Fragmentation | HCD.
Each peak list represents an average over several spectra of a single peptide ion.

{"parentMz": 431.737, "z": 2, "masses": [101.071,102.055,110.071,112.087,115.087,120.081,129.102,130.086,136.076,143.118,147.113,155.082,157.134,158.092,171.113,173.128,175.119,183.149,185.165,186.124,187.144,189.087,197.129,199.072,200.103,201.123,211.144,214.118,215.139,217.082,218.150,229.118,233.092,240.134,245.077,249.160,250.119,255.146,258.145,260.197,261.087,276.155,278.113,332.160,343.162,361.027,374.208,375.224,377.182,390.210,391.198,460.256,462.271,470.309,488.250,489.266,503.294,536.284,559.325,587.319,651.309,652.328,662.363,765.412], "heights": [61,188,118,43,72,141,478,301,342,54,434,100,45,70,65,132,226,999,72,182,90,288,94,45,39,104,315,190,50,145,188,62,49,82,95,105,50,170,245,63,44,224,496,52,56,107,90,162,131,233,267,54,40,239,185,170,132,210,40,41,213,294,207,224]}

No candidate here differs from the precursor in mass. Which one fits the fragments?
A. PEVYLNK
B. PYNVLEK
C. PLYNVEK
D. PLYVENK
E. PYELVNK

Answer: C (PLYNVEK). Counting the matched b and y ions gives 2 for A, 4 for B, 10 for C, 7 for D and 2 for E.

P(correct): 99%
Peak assignments: 102.055 -> imm(E) | 129.102 -> y1-H2O | 130.086 -> y1-NH3 | 136.076 -> imm(Y) | 147.113 -> y1 | 183.149 -> a2 | 211.144 -> b2 | 258.145 -> y2-H2O | 276.155 -> y2 | 343.162 -> int(NVE) | 374.208 -> b3 | 375.224 -> y3 | 377.182 -> int(YNV) | 391.198 -> int(LYN) | 460.256 -> a4 | 488.250 -> b4 | 489.266 -> y4 | 559.325 -> a5 | 587.319 -> b5 | 652.328 -> y5 | 765.412 -> y6